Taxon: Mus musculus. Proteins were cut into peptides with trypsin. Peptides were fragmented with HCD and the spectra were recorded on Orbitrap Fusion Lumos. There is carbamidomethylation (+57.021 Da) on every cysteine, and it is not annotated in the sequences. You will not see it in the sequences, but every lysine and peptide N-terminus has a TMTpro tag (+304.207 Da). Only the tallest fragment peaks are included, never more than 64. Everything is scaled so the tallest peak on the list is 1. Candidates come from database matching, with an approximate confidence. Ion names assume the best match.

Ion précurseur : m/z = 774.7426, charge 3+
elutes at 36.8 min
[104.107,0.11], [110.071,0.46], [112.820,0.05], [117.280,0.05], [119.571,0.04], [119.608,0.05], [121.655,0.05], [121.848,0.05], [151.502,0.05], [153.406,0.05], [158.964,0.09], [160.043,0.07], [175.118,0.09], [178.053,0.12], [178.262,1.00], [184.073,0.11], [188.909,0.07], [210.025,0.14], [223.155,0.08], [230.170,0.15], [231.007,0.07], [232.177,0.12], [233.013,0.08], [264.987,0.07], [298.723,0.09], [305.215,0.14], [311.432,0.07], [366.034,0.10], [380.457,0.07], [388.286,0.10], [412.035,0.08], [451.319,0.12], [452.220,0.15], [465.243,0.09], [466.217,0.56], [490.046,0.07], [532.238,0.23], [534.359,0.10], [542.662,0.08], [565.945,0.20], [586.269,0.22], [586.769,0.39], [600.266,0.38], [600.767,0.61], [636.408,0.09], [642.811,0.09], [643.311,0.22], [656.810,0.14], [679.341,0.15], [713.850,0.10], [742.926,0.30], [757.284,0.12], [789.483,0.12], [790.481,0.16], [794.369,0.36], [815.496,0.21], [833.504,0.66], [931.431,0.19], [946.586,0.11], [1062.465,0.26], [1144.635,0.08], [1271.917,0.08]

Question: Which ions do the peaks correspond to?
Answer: [(833.504, "y5-CH4SO"), (466.217, "b5++"), (110.071, "imm(H)"), (600.266, "b7++"), (794.369, "b4"), (1062.465, "b6"), (931.431, "b5"), (679.341, "b3"), (305.215, "tag ion"), (656.810, "b8++"), (451.319, "y1"), (946.586, "y6-CH4SO"), (534.359, "y2-H2O"), (465.243, "b1")]

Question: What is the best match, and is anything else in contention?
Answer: CVDDHMHLIPTM(ox)TK
Estimated confidence: probable, 90%